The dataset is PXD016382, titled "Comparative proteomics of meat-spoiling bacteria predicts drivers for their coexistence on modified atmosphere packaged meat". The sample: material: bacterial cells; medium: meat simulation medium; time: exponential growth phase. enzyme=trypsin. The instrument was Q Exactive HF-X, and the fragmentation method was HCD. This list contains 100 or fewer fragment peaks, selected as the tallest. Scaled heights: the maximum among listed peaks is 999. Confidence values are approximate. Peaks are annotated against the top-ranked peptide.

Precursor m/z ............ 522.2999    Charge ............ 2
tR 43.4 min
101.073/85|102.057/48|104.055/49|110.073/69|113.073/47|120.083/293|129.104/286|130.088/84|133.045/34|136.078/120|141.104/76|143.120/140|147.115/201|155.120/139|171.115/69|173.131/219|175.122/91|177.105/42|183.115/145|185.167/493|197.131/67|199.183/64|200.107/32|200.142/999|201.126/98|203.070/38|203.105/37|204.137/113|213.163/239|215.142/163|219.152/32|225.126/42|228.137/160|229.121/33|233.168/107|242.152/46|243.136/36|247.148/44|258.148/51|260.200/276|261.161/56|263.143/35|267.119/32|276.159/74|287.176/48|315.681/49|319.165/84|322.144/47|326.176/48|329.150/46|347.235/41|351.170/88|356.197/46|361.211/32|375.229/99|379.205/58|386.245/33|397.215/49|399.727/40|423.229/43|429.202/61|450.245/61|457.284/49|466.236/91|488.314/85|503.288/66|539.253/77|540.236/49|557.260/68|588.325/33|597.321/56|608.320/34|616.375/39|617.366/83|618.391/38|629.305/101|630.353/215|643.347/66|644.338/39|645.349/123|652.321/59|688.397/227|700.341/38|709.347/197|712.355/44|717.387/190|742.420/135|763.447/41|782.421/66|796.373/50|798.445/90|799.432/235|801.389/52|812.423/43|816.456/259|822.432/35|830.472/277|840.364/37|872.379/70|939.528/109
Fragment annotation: 147.12 -> y1 +K, 260.20 -> y2 +L, 375.23 -> y3 +D, 488.31 -> y4 +I, 688.40 -> y6 +AE, 816.46 -> y7 +Q, 228.14 -> b2 +NI, 356.20 -> b3 +Q, 129.10 -> y1-H2O, 130.09 -> y1-NH3, 798.45 -> y7-H2O, 799.43 -> y7-NH3, 399.73 -> y7-H2O 2+, 539.25 -> b5-NH3, 200.14 -> a2, 329.15 -> int QAE, 429.20 -> int AEID, 101.07 -> imm Q, 102.06 -> imm E
Call: NIQAEIDLK (confident)
Elemental formula: C45H78N12O16
Theoretical neutral mass: 1042.5659 Da
Precursor mass error: +18.5 ppm
Backbone bonds with an ion: 6 of 8
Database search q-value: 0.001
From protein: GTPase HflX (hflX, A0AAW9JRV4)
Location: 92-100
Neutral mass: 1042.585 Da
Residues the ladder does not order: N1-I2, A4-E5
Probable second peptide in the scan: SKQEIGVIGM[+15.9949]AVMGK (3+, m/z 521.95): 204.14 -> y2, 643.35 -> b6, 652.32 -> y6, 709.35 -> y7, 742.42 -> b7, 822.43 -> y8